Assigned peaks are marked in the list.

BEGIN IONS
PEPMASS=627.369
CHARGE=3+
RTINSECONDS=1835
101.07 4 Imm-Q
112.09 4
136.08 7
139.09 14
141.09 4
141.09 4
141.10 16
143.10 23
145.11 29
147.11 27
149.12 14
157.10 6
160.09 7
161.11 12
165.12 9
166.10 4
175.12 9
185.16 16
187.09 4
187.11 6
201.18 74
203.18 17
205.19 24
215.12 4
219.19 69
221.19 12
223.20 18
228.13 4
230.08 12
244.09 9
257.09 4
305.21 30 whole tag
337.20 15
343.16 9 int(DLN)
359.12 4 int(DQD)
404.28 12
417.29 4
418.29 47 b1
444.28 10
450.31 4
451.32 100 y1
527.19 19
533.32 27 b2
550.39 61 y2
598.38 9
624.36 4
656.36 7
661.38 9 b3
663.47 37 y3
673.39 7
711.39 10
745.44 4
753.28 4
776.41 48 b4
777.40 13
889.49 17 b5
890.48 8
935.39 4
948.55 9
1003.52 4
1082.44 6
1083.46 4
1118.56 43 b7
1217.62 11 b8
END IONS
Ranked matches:
  [+304.2054]-LDQDLNDVLVK[+304.2054]	0.99
Mods: an iTRAQ 8-plex tag on the N-terminus and an iTRAQ 8-plex tag on K11
Formula: C69[13C]14H142N20[15N]2O26
Theoretical neutral mass: 1879.0876 Da
Share of listed intensity explained: 42%
Bond coverage: 9 of 10
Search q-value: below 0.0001
Residues whose order the peaks leave open: N6-D7

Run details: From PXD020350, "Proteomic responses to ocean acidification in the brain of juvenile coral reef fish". Sample: Acanthochromis polyacanthus. Experimental condition: material: whole brain; time: juvenile, 5 weeks old; extract: protein, tryptic peptides, SCX fractionated; mixed channels: control and elevated CO2 (short-term, long-term, inter-generational) for sensitive and tolerant parental phenotypes. The digesting enzyme was trypsin. Mass spectrometer: Q Exactive HF.